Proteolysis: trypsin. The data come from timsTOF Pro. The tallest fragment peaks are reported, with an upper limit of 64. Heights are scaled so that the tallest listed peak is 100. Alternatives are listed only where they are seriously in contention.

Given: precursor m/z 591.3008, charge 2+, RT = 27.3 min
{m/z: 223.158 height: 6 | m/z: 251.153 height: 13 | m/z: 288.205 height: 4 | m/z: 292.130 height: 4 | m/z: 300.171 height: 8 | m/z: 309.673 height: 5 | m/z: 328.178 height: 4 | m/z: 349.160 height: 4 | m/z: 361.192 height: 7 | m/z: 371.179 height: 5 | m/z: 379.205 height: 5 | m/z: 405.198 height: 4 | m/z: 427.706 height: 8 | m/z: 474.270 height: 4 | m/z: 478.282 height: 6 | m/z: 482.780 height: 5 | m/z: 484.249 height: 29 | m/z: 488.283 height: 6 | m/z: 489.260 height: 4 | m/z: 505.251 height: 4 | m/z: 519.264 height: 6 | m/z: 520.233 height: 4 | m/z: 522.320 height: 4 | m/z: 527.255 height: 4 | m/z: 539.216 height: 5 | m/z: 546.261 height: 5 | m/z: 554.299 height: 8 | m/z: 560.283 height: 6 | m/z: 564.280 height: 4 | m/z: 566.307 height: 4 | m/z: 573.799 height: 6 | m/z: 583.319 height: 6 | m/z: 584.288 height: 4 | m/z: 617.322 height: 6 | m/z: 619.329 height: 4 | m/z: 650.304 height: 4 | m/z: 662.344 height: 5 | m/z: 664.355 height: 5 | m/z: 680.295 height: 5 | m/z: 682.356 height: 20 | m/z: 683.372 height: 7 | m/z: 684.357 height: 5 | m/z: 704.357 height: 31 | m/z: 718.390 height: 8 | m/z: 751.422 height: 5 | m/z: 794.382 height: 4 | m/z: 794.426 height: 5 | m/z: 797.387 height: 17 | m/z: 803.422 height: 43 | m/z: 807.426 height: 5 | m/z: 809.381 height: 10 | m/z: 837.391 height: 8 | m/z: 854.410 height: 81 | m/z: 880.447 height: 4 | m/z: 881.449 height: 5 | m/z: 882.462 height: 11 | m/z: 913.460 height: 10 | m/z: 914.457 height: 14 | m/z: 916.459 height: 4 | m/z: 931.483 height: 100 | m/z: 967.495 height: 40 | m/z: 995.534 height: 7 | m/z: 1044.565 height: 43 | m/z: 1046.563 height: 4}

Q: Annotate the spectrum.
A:
ion	m/z
y(2) +LR	288.205
y(4) +EH	554.299
y(5) +Q	682.356
y(6) +D	797.387
y(7) +G	854.410
y(7)^2	427.706
y(8) +I	967.495
y(8)^2	484.249
y(5)-H2O	664.355
y(7)-NH3	837.391

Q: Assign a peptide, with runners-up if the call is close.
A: DVIGDQEHLR (prob. 99%)

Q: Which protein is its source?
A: Rap1 GTPase-activating protein 1 (RAP1GAP, P47736), residues 119 to 128.

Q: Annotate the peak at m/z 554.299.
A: For m/z 554.299, the assignment is y(4): the last 4 residues (EHLR), charge 1+.

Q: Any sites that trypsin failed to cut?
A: Count: 0.

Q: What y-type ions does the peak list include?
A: y2, y4, y5, y6, y7 and y8.